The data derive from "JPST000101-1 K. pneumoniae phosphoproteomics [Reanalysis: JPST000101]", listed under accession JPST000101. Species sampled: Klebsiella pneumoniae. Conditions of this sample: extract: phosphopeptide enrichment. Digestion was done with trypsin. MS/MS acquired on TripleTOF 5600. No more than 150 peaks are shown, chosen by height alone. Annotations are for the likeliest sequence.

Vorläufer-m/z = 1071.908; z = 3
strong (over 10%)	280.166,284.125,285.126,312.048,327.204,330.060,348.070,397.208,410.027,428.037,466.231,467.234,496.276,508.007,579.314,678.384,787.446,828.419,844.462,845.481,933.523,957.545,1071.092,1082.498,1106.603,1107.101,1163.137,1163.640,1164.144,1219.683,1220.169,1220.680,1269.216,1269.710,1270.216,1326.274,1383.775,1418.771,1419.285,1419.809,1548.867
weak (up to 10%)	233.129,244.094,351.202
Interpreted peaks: 787.446 (y8); 844.462 (y9 +G); 957.545 (y10 +L); 1548.867 (y15); 1106.603 (y21 2+); 1163.137 (y22 2+ +I); 1219.683 (y23 2+ +I); 1269.216 (y24 2+ +V); 1418.771 (y27 2+ +ADL); 280.166 (b3-H3PO4); 351.202 (b4-H3PO4); 466.231 (b5-H3PO4); 579.314 (b6-H3PO4); 678.384 (b7-H3PO4); 284.125 (internal-PAD); 397.208 (internal-LPAD); 496.276 (internal-PADLV); 285.126 (internal-PAD iso1); 467.234 (b5-H3PO4 iso1); 1107.101 (y21 2+ iso1); 1163.640 (y22 2+ iso1); 1164.144 (y22 2+ iso2); 1269.710 (y24 2+ iso1); 1270.216 (y24 2+ iso2); 1419.285 (y27 2+ iso1)
Candidate sequences: {"S(+79.97)LPADLVIIASHRPDITTYLLGSNAAAVVR": "90%"}
PTMs: phosphorylation on S1
Theoretical neutral mass: 3212.6959 Da
Share of listed intensity explained: 60%
Backbone bonds with an ion: 9 of 29
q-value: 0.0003
Source protein: Universal stress protein F (uspF, A0A377WHB3)
Location: 105-134
Protein's organism: Klebsiella pneumoniae
Neutral mass: 3212.702 Da
Order not fixed by the main ion series: S1-P3, A4-L6, A10-D15, I16-L20, S23-R30